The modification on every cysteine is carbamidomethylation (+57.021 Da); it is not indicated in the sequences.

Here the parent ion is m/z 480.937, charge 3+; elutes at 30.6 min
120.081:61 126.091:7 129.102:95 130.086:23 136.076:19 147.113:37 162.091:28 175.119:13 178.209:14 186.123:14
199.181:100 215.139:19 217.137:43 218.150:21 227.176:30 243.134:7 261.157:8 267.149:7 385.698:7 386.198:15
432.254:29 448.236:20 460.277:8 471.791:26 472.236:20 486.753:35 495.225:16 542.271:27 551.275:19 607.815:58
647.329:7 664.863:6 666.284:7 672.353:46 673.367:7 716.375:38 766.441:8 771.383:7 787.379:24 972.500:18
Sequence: LILEGKDPDLEAK
How sure: confident, 99%
Modified residues: none; Molecular formula: C64H109N15O22; Calculated monoisotopic mass: 1439.7872 Da; Matched intensity: 59%; Bonds covered: 8 of 12; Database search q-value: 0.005; Observed mass: 1439.789 Da; Specificity: one end was not made by the enzyme; Order not fixed by the main ion series: G5-K6, P8-D9, L10-E11
Peaks accounted for: 129.102 (y(1)-H2O), 130.086 (y(1)-NH3), 147.113 (y(1)), 186.123 (int(GK)), 199.181 (a(2)), 215.139 (int(LE-CO)), 218.150 (y(2)), 227.176 (b(2)), 243.134 (int(LE)), 460.277 (y(4)), 486.753 (y(9) 2+), 542.271 (y(10)-H2O 2+), 551.275 (y(10) 2+), 607.815 (y(11) 2+), 672.353 (y(6)), 787.379 (y(7)), 972.500 (y(9))

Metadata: Experimental condition: run type: standard; material: synthetic tryptic peptide pool. How were the spectra acquired? On Orbitrap Fusion ETD, using HCD. These are synthetic peptides, not a digest.